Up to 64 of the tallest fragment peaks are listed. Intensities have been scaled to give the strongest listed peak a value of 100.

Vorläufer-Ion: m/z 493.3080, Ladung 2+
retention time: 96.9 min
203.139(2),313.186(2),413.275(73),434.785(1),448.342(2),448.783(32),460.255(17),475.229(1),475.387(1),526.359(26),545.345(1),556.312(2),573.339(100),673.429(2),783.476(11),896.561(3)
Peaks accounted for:
y_2 203.139
y_4 413.275
y_5 526.359
y_6 673.429
b_3 313.186
b_4 460.255
b_5 573.339
b_7 783.476
b_8 896.561
b_5-17 556.312
a_5 545.345
Rank 1: AQLFLPLLA
Estimated probability: 99%
Elemental formula: C49H80N10O11
Calculated mass: 984.6008 Da
Intensity explained: 86%
Cleavages seen: 5 of 8
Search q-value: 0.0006
Protein: Brevican core protein (BCAN, Q96GW7)
Residues: 2-10
Neutral mass: 984.601 Da

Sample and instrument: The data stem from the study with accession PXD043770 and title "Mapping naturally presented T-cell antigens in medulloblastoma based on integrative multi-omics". This one is from Homo sapiens. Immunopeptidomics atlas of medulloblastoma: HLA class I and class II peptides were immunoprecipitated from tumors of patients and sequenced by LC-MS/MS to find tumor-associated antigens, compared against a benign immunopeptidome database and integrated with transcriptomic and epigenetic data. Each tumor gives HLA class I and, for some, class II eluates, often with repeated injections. Recorded for this sample: material: brain tumor tissue; clinical group: medulloblastoma; extract: HLA class I immunoprecipitation (W6/32). No protease was added before measurement. Instrument: Orbitrap Fusion Lumos (fragmentation by CID).